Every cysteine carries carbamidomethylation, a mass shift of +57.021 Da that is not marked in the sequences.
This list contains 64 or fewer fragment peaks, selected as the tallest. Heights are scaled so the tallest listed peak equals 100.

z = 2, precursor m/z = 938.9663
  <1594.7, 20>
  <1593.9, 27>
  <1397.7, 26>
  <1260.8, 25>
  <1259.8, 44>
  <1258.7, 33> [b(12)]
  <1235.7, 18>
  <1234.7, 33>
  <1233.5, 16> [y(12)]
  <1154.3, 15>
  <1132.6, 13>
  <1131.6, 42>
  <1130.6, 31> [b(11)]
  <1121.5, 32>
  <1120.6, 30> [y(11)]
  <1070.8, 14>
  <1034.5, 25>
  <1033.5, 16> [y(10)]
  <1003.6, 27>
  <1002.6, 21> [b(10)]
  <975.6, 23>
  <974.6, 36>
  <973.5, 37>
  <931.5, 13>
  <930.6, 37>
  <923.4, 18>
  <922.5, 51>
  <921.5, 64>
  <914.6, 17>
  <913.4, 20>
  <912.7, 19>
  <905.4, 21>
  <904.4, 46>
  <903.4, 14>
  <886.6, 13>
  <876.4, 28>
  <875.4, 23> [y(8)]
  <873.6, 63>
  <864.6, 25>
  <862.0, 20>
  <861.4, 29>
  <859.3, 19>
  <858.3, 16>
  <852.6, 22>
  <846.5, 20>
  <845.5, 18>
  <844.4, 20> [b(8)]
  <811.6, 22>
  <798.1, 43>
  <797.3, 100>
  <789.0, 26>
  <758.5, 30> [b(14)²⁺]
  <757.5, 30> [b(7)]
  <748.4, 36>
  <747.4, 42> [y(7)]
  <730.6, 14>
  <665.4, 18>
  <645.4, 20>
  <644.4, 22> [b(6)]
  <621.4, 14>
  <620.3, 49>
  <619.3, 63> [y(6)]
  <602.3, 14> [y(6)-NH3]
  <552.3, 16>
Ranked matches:
- GVQPVYLSSAQKPCTGAN, probability 99%
Mods: only the fixed ones | Share of listed intensity explained: 22% | Backbone bonds with an ion: 7 of 17 | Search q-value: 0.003 | Protein's organism: Magallana gigas

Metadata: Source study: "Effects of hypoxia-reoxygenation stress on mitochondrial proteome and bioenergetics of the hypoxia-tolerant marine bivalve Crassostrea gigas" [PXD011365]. Sample organism: Magallana gigas. Sample conditions: material: gill mitochondria; extract: phosphoprotein-enriched mitochondrial proteins. Digestion was done with trypsin. The fragment scans are low resolution (about ±0.5 m/z).